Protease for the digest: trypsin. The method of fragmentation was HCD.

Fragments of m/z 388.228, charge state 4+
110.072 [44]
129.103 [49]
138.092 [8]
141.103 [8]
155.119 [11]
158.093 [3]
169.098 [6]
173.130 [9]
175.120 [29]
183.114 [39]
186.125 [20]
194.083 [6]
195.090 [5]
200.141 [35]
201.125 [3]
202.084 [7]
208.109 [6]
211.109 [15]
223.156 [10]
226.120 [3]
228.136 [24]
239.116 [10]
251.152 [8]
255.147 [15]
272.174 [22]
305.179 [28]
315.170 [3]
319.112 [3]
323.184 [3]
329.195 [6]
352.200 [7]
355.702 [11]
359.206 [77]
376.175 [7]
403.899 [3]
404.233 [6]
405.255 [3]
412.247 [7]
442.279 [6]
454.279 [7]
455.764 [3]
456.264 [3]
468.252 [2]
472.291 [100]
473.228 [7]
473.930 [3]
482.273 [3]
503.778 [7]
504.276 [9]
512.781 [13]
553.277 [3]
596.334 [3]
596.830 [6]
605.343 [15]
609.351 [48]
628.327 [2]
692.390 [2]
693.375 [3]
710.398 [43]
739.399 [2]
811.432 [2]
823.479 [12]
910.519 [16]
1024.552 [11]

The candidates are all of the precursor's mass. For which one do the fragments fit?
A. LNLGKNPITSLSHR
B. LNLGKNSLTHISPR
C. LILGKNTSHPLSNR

B: LNLGKNSLTHISPR. In terms of matched b and y ions, the counts are 8 for A, 17 for B and 1 for C.

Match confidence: 99%
Fragment ions:
ion	m/z
y(4)	472.29
y(3)	359.21
y(5)	609.35
imm H	110.07
y(6)	710.40
SL-H2O internal	183.11
a(2)	200.14
y(1)	175.12
y(5)(2+)	305.18
b(2)	228.14
y(2)	272.17
GK internal	186.13
y(8)	910.52
y(11)(2+)	605.34
y(2)-NH3	255.15
b(2)-NH3	211.11
y(9)(2+)	512.78
y(7)	823.48
y(9)	1024.55
y(6)(2+)	355.70
HI-CO internal	223.16
TH internal	239.12
y(9)-NH3(2+)	504.28
SL-CO internal	173.13
HI internal	251.15
NS internal	202.08
y(4)-H2O	454.28
LTH internal	352.20
y(7)(2+)	412.25
y(9)-H2O(2+)	503.78
y(11)-NH3(2+)	596.83
NSL internal	315.17
y(1)-NH3	158.09
y(8)(2+)+i	456.26
SL internal	201.13
y(6)-NH3	693.38
y(8)(2+)	455.76
y(11)(3+)	403.90
y(11)-H2O(2+)	596.33
y(6)-H2O	692.39